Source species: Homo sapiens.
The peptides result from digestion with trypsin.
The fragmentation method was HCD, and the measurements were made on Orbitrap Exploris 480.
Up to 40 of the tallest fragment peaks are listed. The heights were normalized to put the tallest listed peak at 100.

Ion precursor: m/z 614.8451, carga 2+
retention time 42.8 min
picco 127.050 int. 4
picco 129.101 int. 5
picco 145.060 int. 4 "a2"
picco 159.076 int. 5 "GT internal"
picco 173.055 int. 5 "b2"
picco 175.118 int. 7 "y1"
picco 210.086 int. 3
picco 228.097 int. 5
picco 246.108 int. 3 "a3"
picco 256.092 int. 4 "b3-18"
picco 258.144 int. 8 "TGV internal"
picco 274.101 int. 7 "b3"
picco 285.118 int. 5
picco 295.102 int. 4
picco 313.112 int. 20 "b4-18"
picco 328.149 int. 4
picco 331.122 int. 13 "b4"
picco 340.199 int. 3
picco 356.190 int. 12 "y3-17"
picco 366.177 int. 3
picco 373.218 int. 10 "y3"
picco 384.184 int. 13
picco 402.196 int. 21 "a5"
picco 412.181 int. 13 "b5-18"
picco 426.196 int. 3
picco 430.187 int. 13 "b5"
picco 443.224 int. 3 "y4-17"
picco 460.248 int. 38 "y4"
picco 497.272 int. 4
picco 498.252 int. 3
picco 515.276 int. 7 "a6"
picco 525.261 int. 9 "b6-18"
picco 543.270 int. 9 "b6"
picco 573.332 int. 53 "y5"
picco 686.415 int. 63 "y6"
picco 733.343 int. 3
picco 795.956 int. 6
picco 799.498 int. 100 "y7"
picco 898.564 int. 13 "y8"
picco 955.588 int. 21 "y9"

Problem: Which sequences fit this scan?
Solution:
#1 N(deam)GTGVLILSPTR (99%)

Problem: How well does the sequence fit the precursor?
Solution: We calculate m/z 614.8484, so the error is -5.4 ppm.

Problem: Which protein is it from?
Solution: ATP-dependent RNA helicase DDX18 (DDX18, Q9NVP1), residues 250 to 261.